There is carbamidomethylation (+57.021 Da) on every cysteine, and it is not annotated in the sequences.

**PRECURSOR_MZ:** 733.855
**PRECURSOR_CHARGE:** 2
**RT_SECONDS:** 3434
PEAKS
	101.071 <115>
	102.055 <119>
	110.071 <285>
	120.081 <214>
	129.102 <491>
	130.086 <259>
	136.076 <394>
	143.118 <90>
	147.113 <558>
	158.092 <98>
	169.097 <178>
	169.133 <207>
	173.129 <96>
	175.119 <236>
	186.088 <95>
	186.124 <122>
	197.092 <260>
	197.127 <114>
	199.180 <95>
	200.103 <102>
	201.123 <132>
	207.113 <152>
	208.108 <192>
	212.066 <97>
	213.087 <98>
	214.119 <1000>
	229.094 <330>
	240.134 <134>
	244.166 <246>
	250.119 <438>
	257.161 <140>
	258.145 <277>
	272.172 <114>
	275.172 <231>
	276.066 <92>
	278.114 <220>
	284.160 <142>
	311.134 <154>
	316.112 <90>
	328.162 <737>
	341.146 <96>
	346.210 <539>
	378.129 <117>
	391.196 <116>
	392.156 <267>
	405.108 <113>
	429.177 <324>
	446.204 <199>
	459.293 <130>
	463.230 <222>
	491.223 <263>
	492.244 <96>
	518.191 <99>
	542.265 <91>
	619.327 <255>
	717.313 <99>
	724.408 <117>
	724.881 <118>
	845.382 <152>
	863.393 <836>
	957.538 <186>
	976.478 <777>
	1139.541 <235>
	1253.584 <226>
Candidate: VNNYIEDCIAQK - 0.90
Monoisotopic mass: 1465.6871 Da
Bond coverage: 9 of 11
Residues the ladder does not order: V1-N2, E6-D7
Peaks accounted for: 147.113 y1, 275.172 y2, 346.210 y3, 459.293 y4, 619.327 y5, 863.393 y7, 976.478 y8, 1139.541 y9, 1253.584 y10, 214.119 b2, 328.162 b3, 491.223 b4, 129.102 y1-H2O, 130.086 y1-NH3, 257.161 y2-H2O, 258.145 y2-NH3, 845.382 y7-H2O, 197.092 b2-NH3, 311.134 b3-NH3, 186.124 a2, 463.230 a4, 200.103 int AQ, 229.094 int NN, 250.119 int NY-CO, 276.066 int DC, 278.114 int NY, 391.196 int NYI, 392.156 int NNY, 405.108 int EDC, 518.191 int IEDC, 101.071 immonium Q, 102.055 immonium E, 136.076 immonium Y

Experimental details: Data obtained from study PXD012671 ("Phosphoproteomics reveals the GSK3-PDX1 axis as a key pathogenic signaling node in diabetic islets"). The study covers Homo sapiens and Mus musculus. Recorded for this sample: material: pancreatic islets. The sample was digested using trypsin. The spectra come from Q Exactive, and fragmentation was by HCD.